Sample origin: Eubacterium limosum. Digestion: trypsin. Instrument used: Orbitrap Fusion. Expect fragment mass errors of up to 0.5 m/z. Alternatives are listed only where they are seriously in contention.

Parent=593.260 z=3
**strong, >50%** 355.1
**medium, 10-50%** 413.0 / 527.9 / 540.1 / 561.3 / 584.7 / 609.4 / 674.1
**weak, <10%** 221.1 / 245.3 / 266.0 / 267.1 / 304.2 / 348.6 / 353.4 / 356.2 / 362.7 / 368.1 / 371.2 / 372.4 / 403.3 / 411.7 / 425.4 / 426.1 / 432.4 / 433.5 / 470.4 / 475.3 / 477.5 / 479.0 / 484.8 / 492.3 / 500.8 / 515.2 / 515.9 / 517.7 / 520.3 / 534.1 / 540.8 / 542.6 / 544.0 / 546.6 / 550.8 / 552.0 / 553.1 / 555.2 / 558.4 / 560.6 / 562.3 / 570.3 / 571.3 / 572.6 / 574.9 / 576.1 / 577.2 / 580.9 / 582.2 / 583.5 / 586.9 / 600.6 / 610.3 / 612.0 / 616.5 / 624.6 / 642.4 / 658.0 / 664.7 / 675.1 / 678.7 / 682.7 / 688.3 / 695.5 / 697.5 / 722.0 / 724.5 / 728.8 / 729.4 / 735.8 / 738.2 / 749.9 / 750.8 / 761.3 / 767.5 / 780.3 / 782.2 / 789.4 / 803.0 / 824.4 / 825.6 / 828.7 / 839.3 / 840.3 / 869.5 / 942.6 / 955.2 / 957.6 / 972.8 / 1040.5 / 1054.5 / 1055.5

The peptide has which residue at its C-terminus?
Arginine, written R.

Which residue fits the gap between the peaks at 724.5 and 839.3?
A residue mass of 115.0, that of aspartate (D), matches the observed gap of 114.8.

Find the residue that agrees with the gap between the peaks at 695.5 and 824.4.
gap=128.9; residue=glutamate (E); residue mass=129.0

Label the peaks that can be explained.
y2 (304.2), b6(2+) (413.0), y3 (432.4), y3 M+1 (433.5), b8(2+) (527.9), y4 (561.3), y4 M+1 (562.3), b9(2+) (609.4), b10(2+) (674.1), b5 (695.5), y5 (724.5), b6 (824.4), b6 M+1 (825.6), y6 (839.3), y6 M+1 (840.3), b8 (1054.5), b8 M+1 (1055.5)

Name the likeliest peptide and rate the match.
RDYFLEDDYEQER
Match probability: 99%

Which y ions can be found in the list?
y2, y3, y4, y5 and y6.

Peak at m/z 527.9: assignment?
At m/z 527.9: b8(2+), corresponding to the first 8 residues (RDYFLEDD), charge 2+.